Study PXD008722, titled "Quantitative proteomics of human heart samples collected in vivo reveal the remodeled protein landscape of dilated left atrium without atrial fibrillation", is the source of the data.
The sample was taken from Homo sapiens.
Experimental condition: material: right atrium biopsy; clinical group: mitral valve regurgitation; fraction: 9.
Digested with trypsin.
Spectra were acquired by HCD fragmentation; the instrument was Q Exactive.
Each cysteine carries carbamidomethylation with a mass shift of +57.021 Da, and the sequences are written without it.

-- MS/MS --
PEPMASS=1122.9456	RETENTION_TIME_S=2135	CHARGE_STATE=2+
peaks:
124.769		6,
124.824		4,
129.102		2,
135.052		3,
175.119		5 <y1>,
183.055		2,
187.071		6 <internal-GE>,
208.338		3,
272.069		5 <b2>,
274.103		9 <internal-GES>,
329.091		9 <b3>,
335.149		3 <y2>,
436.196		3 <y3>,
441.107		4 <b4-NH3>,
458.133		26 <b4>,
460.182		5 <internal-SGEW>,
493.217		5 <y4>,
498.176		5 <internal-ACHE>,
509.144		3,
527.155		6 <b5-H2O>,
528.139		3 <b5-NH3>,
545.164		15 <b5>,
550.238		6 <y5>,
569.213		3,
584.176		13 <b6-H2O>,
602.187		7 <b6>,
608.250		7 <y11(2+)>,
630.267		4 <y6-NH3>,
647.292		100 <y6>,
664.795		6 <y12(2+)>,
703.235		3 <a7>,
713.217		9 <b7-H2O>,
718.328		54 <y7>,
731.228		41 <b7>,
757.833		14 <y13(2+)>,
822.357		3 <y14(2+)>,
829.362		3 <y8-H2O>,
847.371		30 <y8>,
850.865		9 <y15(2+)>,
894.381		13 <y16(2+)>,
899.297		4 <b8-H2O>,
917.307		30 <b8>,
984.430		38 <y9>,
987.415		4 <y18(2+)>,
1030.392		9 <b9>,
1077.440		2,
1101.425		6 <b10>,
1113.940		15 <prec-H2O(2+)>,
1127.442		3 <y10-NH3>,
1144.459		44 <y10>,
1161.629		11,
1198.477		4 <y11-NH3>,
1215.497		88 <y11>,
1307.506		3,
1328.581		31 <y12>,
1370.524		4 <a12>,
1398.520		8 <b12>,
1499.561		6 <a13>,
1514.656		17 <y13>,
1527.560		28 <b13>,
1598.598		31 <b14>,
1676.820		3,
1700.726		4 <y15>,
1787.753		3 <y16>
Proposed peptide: CQ[Ammonia-loss]GESGEWIACHEAPGGTCR
Probability correct: 0.90
Next best: none
Modified residues: ammonia loss on Q2 | Theoretical neutral mass: 2243.8783 Da | Explained intensity: 95% | Bonds covered: 18 of 19 | From protein: Myomesin-3 (MYOM3, Q5VTT5) | Location: 412-431 | Organism: Homo sapiens | Order taken from the database: C1-Q2